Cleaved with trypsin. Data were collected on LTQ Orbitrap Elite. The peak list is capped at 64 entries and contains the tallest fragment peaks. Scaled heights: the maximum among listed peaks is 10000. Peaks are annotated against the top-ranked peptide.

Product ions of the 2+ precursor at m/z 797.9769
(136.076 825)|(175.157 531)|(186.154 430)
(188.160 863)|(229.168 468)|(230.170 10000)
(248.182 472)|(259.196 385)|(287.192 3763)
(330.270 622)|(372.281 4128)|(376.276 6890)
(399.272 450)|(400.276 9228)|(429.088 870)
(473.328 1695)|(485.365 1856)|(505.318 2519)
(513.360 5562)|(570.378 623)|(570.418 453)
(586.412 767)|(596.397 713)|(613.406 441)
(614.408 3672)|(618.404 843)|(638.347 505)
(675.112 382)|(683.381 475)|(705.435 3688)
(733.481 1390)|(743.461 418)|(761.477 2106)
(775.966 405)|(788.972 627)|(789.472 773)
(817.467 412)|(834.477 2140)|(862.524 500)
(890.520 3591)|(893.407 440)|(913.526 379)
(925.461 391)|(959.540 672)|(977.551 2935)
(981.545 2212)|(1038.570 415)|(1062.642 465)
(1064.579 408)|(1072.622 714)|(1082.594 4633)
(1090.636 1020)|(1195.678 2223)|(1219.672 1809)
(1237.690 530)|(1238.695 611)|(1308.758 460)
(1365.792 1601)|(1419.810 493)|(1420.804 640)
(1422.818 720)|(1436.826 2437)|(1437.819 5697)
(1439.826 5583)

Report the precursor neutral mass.
That works out to 1593.939 Da: (m/z − 1.00728) × 2.

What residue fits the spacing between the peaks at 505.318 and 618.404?
Taking the difference yields 113.086, in agreement with leucine or isoleucine (L/I), residue mass 113.084.

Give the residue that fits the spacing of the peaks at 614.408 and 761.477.
The gap equals 147.069 and corresponds to phenylalanine (F), which has a residue mass of 147.068.

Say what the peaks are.
- y1+, 376.276
- y2+, 505.318
- y3+, 618.404
- y4+, 705.435
- y5+, 834.477
- y6+, 981.545
- y7+, 1082.594
- y8+, 1195.678
- y9+, 1308.758
- b1+, 287.192
- b2+, 400.276
- b3+, 513.360
- b4+, 614.408
- b5+, 761.477
- b6+, 890.520
- b7+, 977.551
- b8+, 1090.636
- b9+, 1219.672
- y7-H2O+, 1064.579
- b4-H2O+, 596.397
- b5-H2O+, 743.461
- b7-H2O+, 959.540
- b8-H2O+, 1072.622
- a1+, 259.196
- a2+, 372.281
- a3+, 485.365
- a4+, 586.412
- a5+, 733.481
- a6+, 862.524
- a8+, 1062.642
- p-H2O++, 788.972
- intact tag, 230.170
- p-H2O++ isotope, 789.472

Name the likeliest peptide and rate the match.
(tmt)-GLITFESLEK(tmt)
Match probability: 0.99

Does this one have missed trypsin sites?
No.

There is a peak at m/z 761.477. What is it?
Ion: b5+. m/z: 761.477. Corresponds to the first 5 residues (GLITF), charge 1+.